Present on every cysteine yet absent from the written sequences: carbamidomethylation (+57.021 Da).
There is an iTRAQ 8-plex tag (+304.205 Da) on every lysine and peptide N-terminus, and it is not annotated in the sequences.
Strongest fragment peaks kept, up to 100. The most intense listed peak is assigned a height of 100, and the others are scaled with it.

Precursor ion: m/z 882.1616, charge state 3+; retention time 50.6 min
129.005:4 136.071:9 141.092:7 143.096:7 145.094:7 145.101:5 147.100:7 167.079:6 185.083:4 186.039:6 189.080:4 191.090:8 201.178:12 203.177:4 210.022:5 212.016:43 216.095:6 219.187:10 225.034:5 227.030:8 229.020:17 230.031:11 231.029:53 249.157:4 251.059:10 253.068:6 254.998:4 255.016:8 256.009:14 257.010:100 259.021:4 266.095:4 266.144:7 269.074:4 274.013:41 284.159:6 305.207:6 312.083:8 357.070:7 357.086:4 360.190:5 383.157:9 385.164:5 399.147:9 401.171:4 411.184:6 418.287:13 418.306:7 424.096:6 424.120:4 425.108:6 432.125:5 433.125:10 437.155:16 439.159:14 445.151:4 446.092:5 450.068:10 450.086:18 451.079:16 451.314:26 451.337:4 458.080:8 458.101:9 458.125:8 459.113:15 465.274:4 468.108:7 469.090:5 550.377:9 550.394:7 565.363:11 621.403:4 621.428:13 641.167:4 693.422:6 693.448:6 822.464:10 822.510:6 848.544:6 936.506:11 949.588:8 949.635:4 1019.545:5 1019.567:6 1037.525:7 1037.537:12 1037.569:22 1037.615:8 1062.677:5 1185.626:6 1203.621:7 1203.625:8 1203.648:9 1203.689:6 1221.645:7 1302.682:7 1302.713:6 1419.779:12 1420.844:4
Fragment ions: 451.314 [y1] | 550.394 [y2] | 565.363 [b2] | 621.428 [y3] | 693.422 [b3] | 822.464 [b4] | 848.544 [y5] | 936.506 [b5] | 949.588 [y6] | 1019.545 [b6-H2O] | 1037.569 [b6] | 1062.677 [y7] | 1203.625 [b8-H2O] | 1221.645 [b8] | 1302.713 [b9-H2O] | 1419.779 [b10]
ID: LFQENTPSVVYITNLAVK
Probability: 0.99
Alternatives: none
Modifications: only the fixed ones | Calculated monoisotopic mass: 2643.5097 Da | Precursor error: -17.7 ppm | Cleavages seen: 13 of 17 | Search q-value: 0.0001 | Neutral mass: 2643.463 Da

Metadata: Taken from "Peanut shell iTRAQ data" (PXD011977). Material from Arachis hypogaea was analysed. Experimental condition: run type: fraction series; material: shell; extract: high-pH reversed-phase peptide fraction; itraq channels: mixed treatment conditions. Proteins were subjected to digestion with trypsin. Instrument | TripleTOF 5600.